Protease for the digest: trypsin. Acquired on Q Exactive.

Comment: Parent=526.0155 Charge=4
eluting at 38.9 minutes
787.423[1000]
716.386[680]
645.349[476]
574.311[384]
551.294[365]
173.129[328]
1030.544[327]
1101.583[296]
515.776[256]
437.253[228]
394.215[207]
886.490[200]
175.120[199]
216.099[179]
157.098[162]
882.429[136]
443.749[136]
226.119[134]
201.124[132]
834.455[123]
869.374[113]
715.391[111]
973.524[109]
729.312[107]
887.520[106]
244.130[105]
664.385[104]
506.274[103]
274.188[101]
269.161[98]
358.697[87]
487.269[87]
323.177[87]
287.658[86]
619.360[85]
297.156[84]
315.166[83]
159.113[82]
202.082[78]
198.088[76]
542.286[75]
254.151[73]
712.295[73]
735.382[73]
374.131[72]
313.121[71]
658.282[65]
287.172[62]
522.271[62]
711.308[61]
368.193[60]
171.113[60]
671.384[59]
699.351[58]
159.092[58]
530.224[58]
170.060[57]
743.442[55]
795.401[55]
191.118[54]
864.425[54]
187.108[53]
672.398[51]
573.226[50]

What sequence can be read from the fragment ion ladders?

Precursor neutral mass is 2100.033 Da (m/z 526.0155, charge state 4+).

Starting from water plus a proton (19.018), the y series reads from the C-terminus:
y1 175.120: +156.102 = R
y2 274.188: +99.068 = V
y3 437.253: +163.065 = Y
y4 574.311: +137.058 = H
y5 645.349: +71.038 = A
y6 716.386: +71.037 = A
y7 787.423: +71.037 = A
y8 886.490: +99.067 = V
y9 973.524: +87.034 = S
y10 1030.544: +57.020 = G
y11 1101.583: +71.039 = A
From the last y ion up to MH+: 999.46 = an unassigned stretch

Start at 1.007 (a proton) and follow the b series from the N-terminus:
b 157.098: +156.091 = possibly R, or G + V
b 244.130: +87.032 = S
b 530.224: +286.094 = an unassigned stretch
b 658.282: +128.058 = Q
b 729.312: +71.030 = A

The complement of y 1101.583 lies 271.15 from b 729.312: an unassigned stretch

These steps get as far as [156.091 Da]S[286.094 Da]QA[271.15 Da]AGSVAAAHYVR, leaving the gaps open.

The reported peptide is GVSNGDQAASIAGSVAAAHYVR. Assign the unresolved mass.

156.091 = GV (calculated 156.090)
286.094 = NGD (calculated 286.091)
271.15 = ASI (calculated 271.153)
The peptide's calculated mass is 2100.035 Da.

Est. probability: 99%
Assigned peaks: b2 157.098; VS-CO internal 159.113; VA internal 171.113; SI-CO internal 173.129; y1 175.120; VS internal 187.108; AGS-H2O internal 198.088; SI internal 201.124; SN internal 202.082; AGS internal 216.099; b3-H2O 226.119; b3 244.130; y2 274.188; y4++ 287.658; AGSV internal 315.166; y5++ 323.177; y6++ 358.697; SNGD internal 374.131; y7++ 394.215; y3 437.253; y8++ 443.749; y9++ 487.269; y10++ 515.776; b6 530.224; y11-H2O++ 542.286; y11++ 551.294; y4 574.311; y5 645.349; b7 658.282; b8-H2O 711.308; b8-NH3 712.295; y6 716.386; b8 729.312; y7 787.423; b10-H2O 869.374; y8 886.490; y9 973.524; y10 1030.544; y11 1101.583